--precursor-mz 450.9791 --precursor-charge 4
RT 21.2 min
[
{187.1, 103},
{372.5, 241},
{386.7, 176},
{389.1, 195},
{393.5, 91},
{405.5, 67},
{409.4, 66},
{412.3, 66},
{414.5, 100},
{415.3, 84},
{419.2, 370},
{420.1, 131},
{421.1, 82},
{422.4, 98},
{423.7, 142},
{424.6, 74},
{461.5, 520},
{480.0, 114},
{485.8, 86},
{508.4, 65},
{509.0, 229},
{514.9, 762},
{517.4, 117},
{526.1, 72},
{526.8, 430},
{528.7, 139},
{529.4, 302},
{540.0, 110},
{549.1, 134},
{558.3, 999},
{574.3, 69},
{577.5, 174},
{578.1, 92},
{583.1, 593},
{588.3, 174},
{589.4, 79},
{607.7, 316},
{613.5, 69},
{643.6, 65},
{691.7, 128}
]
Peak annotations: 529.4 y4, 485.8 y8++, 558.3 y10++ +GS, 607.7 y11++ +V, 405.5 y11+++, 691.7 y13++ +PA, 461.5 y13+++, 514.9 y14+++ +C(cam), 577.5 y16+++ +GM, 517.4 b5, 588.3 b6 +A, 508.4 b11++, 372.5 y10+++ or b8++, 589.4 b6 isotope
Candidate peptides:
1. AGMC(cam)PAVGSSPTRPTRR (prob. 99%)
PTMs: carbamidomethylation on C4
Mass error: -0.6 ppm
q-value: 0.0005
Organism: Gallus gallus
Observed mass: 1799.887 Da

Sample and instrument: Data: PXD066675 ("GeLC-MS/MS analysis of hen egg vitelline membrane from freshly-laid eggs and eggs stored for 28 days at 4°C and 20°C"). The sample analysed here came from Gallus gallus. Sample conditions: strain: Lohmann Tradition laying hens; material: egg vitelline membrane; time: 0 days (freshly laid); treatment: none (freshly laid). The digest was prepared with trypsin. The peptides were measured on LTQ Orbitrap Velos. Fragment masses are of low resolution, good to about 0.5 m/z.